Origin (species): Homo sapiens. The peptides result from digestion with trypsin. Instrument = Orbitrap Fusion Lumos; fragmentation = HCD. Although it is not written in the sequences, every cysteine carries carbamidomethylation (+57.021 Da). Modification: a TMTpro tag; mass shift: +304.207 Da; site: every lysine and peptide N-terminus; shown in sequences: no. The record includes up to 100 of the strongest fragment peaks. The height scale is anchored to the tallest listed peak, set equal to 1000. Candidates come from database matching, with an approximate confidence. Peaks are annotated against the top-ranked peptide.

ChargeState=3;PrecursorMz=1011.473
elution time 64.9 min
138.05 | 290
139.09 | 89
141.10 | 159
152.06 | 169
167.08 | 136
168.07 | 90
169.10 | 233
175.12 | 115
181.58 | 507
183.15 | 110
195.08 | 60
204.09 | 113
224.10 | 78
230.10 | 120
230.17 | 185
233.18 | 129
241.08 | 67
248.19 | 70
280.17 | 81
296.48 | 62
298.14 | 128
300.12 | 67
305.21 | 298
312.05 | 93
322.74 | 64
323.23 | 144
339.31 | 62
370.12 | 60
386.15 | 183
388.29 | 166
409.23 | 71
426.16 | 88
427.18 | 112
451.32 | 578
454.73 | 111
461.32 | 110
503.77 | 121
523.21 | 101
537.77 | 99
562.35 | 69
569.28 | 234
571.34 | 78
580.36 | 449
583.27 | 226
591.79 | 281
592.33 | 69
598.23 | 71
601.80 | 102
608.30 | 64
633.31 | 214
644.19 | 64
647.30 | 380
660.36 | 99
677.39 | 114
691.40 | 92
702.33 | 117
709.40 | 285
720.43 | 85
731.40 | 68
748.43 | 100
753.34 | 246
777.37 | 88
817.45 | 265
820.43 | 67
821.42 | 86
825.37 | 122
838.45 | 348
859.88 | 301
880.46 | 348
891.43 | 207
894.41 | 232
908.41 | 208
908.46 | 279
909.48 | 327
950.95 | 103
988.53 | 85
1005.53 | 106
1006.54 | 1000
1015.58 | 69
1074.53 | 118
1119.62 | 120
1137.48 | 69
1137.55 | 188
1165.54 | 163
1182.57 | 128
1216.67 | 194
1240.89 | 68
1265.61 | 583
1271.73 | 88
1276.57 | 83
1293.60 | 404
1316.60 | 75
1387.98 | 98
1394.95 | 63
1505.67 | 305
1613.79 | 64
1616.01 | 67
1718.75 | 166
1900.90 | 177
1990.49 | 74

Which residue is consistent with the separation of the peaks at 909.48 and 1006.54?
The match is proline (P): gap 97.06, residue mass 97.05.

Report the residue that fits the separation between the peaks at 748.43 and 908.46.
Subtraction gives 160.03, which matches the residue mass of cysteine (C) with carbamidomethylation (160.03).

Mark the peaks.
451.32 (y1+ +K), 580.36 (y2+ +E), 709.40 (y3+ +E), 838.45 (y4+ +E), 909.48 (y5+ +A), 1006.54 (y6+ +P), 503.77 (y6++), 1119.62 (y7+ +L), 1216.67 (y8+ +P), 461.32 (b1+ +R), 677.39 (b3+ +SE), 748.43 (b4+ +A), 908.46 (b5+ +C), 454.73 (b5++), 1165.54 (b7+ +PC), 583.27 (b7++), 1293.60 (b8+ +Q), 647.30 (b8++), 1505.67 (b10+ +PD), 753.34 (b10++), 825.37 (b12++ +SG), 562.35 (y2-H2O+), 691.40 (y3-H2O+), 820.43 (y4-H2O+), 821.42 (y4-NH3+), 988.53 (y6-H2O+), 660.36 (b3-NH3+), 731.40 (b4-NH3+), 891.43 (b5-NH3+), 1276.57 (b8-NH3+), 1718.75 (b13-H3PO4+), 859.88 (b13-H3PO4++), 908.41 (b14-H3PO4++), 720.43 (a4+), 880.46 (a5+), 1137.55 (a7+), 1265.61 (a8+), 141.10 (internal-PA-CO), 169.10 (internal-PA), 298.14 (internal-PAE), 300.12 (internal-PDS), 386.15 (internal-PCQ), 427.18 (internal-PAEE), 598.23 (internal-PCQPD), 305.21 (whole tag)

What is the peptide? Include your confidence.
RSEACPCQPDSGS[+79.9663]PLPAEEEK, 0.98

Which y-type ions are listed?
y1, y2, y3, y4, y5, y6, y7 and y8.

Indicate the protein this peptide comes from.
Protein scribble homolog (SCRIB, Q14160), residues 492 to 512.

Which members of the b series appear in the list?
b1, b3, b4, b5, b7, b8, b10 and b12.